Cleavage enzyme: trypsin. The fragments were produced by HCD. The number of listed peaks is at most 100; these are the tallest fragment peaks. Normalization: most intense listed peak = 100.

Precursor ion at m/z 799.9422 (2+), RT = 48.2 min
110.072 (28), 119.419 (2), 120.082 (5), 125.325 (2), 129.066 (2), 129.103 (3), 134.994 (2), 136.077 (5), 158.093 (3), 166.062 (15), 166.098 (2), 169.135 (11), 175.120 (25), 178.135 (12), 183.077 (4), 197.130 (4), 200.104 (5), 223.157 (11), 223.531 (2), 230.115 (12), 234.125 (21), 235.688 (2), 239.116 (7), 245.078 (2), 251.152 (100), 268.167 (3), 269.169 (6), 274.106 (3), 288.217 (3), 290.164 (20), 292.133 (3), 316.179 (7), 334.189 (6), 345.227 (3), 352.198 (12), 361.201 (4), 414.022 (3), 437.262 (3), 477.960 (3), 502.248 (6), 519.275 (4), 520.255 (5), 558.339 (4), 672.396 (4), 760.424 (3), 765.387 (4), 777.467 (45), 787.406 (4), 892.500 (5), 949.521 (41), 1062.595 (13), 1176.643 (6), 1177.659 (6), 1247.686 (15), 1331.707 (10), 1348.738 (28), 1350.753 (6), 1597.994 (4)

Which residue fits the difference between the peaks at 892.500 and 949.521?
Delta = 57.021; match: glycine (G) (residue mass 57.021).

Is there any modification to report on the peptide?
Negative.

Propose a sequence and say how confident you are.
{"LHTANLGDSGFLVVR": "99%"}

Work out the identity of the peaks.
b2 251.152 | y7 777.467 | y9 949.521 | y13 1348.738 | Imm-H 110.072 | y1 175.120 | y12 1247.686 | y10 1062.595 | b3 352.198 | a2 223.157 | y13-NH3 1331.707 | internal HT 239.116 | b3-H2O 334.189 | y11 1176.643 | Imm-F 120.082 | b5-NH3 520.255 | y8 892.500 | b5-H2O 519.275 | internal SGF 292.133 | y1-NH3 158.093

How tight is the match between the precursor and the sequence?
A theoretical m/z of 799.9361 puts the error at +7.6 ppm.

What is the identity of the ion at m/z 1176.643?
The identity of the m/z 1176.643 peak is y11: the last 11 residues (NLGDSGFLVVR), charge 1+.

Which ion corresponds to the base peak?
That's b2 at m/z 251.152, in other words the first 2 residues (LH), charge 1+.

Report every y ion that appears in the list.
y1, y7, y8, y9, y10, y11, y12 and y13.